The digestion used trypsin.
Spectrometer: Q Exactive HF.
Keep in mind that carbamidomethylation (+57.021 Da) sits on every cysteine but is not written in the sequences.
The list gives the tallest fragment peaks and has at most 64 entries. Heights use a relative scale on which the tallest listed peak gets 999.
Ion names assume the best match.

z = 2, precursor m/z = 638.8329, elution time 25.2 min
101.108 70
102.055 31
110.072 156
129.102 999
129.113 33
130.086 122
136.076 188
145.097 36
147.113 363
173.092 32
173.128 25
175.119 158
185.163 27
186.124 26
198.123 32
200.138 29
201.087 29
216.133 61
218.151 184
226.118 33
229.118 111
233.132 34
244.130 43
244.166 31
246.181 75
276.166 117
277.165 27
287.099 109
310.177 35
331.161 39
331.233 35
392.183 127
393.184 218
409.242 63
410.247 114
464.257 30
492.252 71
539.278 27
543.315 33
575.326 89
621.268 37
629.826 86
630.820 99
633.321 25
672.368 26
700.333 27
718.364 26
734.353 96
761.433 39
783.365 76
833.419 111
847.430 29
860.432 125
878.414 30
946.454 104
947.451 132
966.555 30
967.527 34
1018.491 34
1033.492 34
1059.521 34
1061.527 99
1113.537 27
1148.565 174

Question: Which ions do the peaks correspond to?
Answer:
y(1) +K: 147.113
y(2) +A: 218.151
y(3) +I: 331.233
y(6) +NCE: 734.353
y(7) +V: 833.419
y(9) +DL: 1061.527
y(10) +S: 1148.565
b(2) +KS: 216.133
b(3) +D: 331.161
b(5) +LV: 543.315
b(9): 1059.521
y(1)-18: 129.102
y(1)-17: 130.086
y(2)-18: 200.138
b(2)-18: 198.123
b(10)-17: 1113.537
a(1): 101.108
p-18(2+): 629.826
Imm-E: 102.055

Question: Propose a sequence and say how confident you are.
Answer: KSDLVNCEIAK
Conf.: very strong

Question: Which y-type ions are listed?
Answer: y1, y2, y3, y6, y7, y9 and y10.

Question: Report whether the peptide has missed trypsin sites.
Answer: Count: 1. Location: after K1.

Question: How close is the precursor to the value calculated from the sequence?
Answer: Taking 638.8319 as the calculated m/z, the error equals +1.5 ppm.